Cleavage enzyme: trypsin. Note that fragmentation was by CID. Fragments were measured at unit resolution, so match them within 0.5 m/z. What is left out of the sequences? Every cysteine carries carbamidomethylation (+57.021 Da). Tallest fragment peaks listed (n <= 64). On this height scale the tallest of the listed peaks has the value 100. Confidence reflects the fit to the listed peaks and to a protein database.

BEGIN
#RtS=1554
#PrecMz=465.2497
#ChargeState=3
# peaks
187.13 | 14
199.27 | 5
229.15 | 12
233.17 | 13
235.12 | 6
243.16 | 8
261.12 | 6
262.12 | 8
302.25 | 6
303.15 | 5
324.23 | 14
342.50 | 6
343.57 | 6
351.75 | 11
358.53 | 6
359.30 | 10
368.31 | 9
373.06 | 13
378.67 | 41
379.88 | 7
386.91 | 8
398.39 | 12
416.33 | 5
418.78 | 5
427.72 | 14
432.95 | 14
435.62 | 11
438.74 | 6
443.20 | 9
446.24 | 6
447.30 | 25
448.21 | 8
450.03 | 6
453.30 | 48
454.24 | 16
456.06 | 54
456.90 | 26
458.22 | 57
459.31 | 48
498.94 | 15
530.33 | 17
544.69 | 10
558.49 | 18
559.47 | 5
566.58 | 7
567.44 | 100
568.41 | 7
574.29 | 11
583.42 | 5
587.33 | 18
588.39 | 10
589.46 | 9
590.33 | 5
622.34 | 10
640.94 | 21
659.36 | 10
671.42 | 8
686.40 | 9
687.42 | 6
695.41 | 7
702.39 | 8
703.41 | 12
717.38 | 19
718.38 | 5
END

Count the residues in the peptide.
11 residues in total.

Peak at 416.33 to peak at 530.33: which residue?
Here the gap is 114.00, a match for asparagine (N) with its residue mass of 114.04.

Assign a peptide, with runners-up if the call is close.
LFHSHLENLQR (99%)

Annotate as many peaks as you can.
567.44 y9++ | 378.67 y9+++ | 640.94 y10++ | 530.33 y4 | 498.94 y8++ | 432.95 b7++ | 233.17 a2 | 398.39 b3 or y3-H2O | 622.34 b5 | 659.36 y5 | 368.31 b6++ | 243.16 b2-H2O or b4++ | 386.91 y6++ | 261.12 b2 | 416.33 y3